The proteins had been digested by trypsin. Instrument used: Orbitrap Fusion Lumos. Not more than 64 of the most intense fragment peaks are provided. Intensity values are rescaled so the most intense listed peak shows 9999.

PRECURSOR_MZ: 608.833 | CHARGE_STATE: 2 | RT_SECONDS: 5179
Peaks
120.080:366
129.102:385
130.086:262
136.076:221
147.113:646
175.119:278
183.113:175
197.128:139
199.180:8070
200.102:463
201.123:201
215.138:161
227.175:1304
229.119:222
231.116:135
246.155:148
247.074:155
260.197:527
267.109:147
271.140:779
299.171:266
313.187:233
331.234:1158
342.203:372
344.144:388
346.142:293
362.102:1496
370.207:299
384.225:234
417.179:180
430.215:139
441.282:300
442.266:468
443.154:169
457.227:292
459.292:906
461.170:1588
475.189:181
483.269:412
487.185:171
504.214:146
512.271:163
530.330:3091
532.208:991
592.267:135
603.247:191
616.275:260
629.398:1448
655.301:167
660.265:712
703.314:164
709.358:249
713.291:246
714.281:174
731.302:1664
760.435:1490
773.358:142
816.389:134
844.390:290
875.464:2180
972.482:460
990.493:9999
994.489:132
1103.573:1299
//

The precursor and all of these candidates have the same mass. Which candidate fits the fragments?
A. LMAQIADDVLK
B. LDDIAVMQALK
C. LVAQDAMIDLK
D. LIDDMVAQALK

D; LIDDMVAQALK. Per candidate, the matched b and y ions number 3 for A, 9 for B, 3 for C and 13 for D.

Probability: 99%
Interpreted peaks: 129.102 y1-H2O | 130.086 y1-NH3 | 147.113 y1 | 199.180 a2 | 200.102 int(AQ) | 201.123 int(ID-CO) | 227.175 b2 | 229.119 int(ID) | 231.116 int(MV) | 247.074 int(DM) | 260.197 y2 | 271.140 int(AQA) | 299.171 int(VAQ) | 313.187 int(QAL) | 331.234 y3 | 342.203 b3 | 344.144 int(IDD) | 346.142 int(DMV) | 362.102 int(DDM) | 370.207 int(VAQA) | 384.225 int(AQAL) | 417.179 int(DMVA) | 430.215 int(MVAQ) | 441.282 y4-H2O | 442.266 y4-NH3 | 457.227 b4 | 459.292 y4 | 461.170 int(DDMV) | 475.189 int(IDDM) | 530.330 y5 | 629.398 y6 | 760.435 y7 | 875.464 y8 | 972.482 y9-H2O | 990.493 y9 | 1103.573 y10